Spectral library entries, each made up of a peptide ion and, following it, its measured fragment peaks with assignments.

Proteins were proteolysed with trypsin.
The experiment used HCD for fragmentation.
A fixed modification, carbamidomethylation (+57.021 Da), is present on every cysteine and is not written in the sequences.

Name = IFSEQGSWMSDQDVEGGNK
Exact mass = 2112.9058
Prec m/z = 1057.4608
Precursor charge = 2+
#m/z,RA %,Ion
178.315,23.3,
178.322,13.0,
217.082,9.9,internal SE
233.165,25.0,a2+
261.159,19.4,b2+
318.177,7.3,y3+
330.181,6.9,b3-H2O+
345.140,10.3,internal SEQ
348.192,10.1,b3+
375.198,37.5,y4+
389.250,15.0,
459.223,8.7,b4-H2O+
486.230,6.5,y5-H2O+
492.209,7.1,internal FSEQ
504.241,37.2,y5+
603.309,25.2,y6+
605.293,6.0,b5+
718.336,13.8,y7+
731.336,6.3,b7-H2O+
829.368,10.3,y8-NH3+
846.394,19.7,y8+
890.474,7.1,
917.416,6.3,b8-H2O+
961.420,26.8,y9+
1035.026,5.6,
1048.032,7.4,
1048.453,100.0,y10+
1175.574,10.4,
1179.492,78.0,y11+
1304.615,9.2,
1365.570,44.9,y12+
1375.654,7.3,
1452.601,29.0,y13+
1492.614,5.7,
1509.623,71.5,y14+
1620.655,15.1,y15-NH3+
1625.750,6.9,
1637.683,13.6,y15+
1724.818,9.2,
1853.752,12.0,b17+
$$$$
Chance of being right: 99%

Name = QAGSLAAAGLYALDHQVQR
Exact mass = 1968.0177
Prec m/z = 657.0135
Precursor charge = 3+
#m/z,RA %,Ion
172.108,11.2,a2+
175.107,9.1,
175.118,10.5,y1+
178.318,15.3,
185.092,9.7,
200.102,11.8,b2+
309.119,15.2,
322.187,9.5,
327.129,17.5,b4-NH3+
394.208,9.6,
422.203,13.4,
530.304,10.1,y4+
548.323,9.3,
565.290,12.0,y9++
567.324,10.6,
575.314,11.6,
585.335,19.8,
650.343,18.1,y11++
651.009,31.5,precursor-H2O+++
651.345,48.4,precursor-H2O+++ isotope
667.362,29.9,y5+
685.862,21.5,y12++
709.361,13.1,b9-H2O+
721.380,24.6,y13++
732.883,30.6,
738.377,22.8,
756.899,31.6,y14++
782.389,30.1,y6+
795.471,12.0,
814.414,44.6,
822.446,13.3,b10-H2O+
849.933,51.0,
852.492,8.9,
885.452,100.0,
895.473,27.4,y7+
901.440,12.8,
966.510,40.4,y8+
988.472,16.8,
1129.573,37.9,y9+
1299.678,15.0,y11+
$$$$
Chance of being right: 99%